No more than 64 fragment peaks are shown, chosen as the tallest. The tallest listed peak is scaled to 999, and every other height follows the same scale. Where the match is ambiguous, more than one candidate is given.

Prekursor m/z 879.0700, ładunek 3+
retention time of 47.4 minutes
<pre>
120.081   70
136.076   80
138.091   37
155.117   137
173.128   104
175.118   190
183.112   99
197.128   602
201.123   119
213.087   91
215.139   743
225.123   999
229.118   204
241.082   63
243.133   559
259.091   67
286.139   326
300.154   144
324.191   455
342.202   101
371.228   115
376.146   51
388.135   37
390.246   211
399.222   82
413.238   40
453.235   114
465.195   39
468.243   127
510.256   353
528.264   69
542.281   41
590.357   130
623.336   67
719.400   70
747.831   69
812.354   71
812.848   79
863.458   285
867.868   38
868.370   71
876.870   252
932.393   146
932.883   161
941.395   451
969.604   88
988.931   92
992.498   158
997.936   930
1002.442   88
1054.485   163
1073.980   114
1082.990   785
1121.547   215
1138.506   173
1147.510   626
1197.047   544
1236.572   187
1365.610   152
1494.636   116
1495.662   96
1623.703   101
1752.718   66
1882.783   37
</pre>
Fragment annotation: 173.128 (internal SI-CO), 175.118 (y1), 183.112 (internal SI-H2O), 201.123 (internal SI), 215.139 (a2), 225.123 (b2-H2O), 229.118 (internal VE), 241.082 (internal EE-H2O), 243.133 (b2), 259.091 (internal EE), 286.139 (internal VEG), 300.154 (internal EGI), 324.191 (b3-H2O), 342.202 (b3), 388.135 (internal EEE), 390.246 (y3), 399.222 (internal IVEG), 413.238 (internal EGII), 453.235 (b4-H2O), 510.256 (b5-H2O), 528.264 (b5), 590.357 (y5), 623.336 (b6-H2O), 719.400 (y6), 747.831 (y13++), 812.354 (y14++), 812.848 (y14++ M+1), 863.458 (y8), 867.868 (y15-H2O++), 868.370 (y15-NH3++), 876.870 (y15++), 932.393 (y16-H2O++), 932.883 (y16-NH3++), 941.395 (y16++), 988.931 (y17-H2O++), 992.498 (y9), 997.936 (y17++), 1054.485 (y18++), 1073.980 (y19-H2O++), 1082.990 (y19++), 1121.547 (y10), 1138.506 (y20-H2O++), 1147.510 (y20++), 1197.047 (y21++), 1236.572 (y11), 1365.610 (y12), 1494.636 (y13), 1623.703 (y14), 1752.718 (y15)
Best candidate: [Acetyl]-SIVEGIIEEEEEDEEGSESISKR
P(correct): 90%
Elemental formula: C108H175N27O49
Matched intensity: 87%
From protein: Protein phosphatase methylesterase 1 (PPME1, Q9Y570)

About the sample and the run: Material from Homo sapiens was analysed. Protease for the digest: trypsin. Fragmented by HCD.